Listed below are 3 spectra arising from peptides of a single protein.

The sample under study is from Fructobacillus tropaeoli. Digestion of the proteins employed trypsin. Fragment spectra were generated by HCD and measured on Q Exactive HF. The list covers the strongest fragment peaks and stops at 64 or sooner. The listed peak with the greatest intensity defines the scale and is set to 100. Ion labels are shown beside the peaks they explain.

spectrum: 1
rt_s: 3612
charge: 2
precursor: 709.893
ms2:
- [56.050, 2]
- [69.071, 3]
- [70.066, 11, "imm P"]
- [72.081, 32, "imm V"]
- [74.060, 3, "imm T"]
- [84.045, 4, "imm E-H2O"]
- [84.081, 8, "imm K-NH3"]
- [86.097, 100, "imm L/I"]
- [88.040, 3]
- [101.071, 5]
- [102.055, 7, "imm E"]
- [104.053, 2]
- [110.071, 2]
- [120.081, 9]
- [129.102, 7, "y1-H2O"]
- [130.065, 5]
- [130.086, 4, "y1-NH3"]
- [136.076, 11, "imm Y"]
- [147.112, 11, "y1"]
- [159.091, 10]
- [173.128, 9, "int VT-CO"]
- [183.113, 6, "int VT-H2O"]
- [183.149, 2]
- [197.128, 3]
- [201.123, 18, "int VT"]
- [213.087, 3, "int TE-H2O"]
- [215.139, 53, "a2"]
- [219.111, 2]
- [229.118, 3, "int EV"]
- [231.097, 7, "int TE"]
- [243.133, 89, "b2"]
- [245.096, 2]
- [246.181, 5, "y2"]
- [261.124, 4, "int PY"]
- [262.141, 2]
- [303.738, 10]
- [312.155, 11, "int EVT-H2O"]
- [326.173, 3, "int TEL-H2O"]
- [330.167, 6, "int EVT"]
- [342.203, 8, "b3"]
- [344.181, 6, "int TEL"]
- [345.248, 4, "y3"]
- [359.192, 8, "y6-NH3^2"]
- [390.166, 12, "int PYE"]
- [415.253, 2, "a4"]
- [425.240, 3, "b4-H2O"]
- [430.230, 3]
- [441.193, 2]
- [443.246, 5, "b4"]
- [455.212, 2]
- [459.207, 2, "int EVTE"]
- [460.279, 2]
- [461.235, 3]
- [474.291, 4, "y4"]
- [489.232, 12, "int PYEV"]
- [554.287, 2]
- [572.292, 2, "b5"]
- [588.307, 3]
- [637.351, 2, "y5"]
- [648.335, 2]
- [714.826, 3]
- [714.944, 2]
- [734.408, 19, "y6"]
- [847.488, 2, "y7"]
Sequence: IEVTELPYEVVK
How sure: firm

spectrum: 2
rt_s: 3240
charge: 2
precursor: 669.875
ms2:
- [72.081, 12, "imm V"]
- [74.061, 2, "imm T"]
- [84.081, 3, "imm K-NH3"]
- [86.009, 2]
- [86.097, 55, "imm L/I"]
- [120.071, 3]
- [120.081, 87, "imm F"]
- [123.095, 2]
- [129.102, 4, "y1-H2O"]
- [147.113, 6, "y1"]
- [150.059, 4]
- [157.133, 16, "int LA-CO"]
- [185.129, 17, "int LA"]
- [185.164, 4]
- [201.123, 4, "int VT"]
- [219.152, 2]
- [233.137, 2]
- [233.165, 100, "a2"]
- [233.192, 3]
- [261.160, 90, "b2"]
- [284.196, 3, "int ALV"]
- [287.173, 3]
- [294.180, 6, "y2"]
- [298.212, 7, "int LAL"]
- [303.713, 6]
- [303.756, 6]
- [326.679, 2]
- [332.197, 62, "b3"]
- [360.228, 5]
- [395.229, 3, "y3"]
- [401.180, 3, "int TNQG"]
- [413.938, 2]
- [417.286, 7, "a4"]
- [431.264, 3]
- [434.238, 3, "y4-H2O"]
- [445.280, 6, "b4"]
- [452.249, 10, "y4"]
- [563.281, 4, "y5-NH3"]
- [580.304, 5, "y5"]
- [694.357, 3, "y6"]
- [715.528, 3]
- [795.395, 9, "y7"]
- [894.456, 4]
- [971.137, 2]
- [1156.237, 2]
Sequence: FLALVTNQGTFK
How sure: firm

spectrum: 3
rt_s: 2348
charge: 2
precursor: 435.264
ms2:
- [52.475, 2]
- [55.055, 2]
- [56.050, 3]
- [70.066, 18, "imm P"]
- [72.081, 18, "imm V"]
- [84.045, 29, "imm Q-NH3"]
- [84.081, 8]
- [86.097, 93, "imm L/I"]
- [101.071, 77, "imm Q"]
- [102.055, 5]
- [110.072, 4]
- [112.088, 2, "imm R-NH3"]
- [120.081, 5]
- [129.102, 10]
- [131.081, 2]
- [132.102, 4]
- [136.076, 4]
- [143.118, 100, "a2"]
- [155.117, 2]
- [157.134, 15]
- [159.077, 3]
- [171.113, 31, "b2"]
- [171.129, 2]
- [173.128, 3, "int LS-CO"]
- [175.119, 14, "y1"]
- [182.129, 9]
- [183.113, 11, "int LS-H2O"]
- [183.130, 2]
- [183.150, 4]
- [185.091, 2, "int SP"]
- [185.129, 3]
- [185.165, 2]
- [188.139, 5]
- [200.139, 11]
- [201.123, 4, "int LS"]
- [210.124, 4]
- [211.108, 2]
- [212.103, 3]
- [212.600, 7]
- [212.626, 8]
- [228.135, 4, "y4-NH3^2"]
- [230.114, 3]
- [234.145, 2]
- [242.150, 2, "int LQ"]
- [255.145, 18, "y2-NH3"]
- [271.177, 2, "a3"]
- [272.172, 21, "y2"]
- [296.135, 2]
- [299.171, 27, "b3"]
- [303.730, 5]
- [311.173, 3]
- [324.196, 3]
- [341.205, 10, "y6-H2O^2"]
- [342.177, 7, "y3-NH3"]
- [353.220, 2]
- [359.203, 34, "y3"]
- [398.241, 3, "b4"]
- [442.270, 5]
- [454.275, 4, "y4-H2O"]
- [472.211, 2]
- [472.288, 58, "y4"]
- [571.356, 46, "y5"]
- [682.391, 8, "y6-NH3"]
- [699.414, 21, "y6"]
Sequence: GLQVLSPR
How sure: firm

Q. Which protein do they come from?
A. DNA topoisomerase 4 subunit A (parC, A0ABN9YJ13).

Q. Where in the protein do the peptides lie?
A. IEVTELPYEVVK (255-266), FLALVTNQGTFK (706-717), GLQVLSPR (733-740).

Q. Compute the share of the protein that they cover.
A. They cover 4% of the protein, 32 of its 810 residues.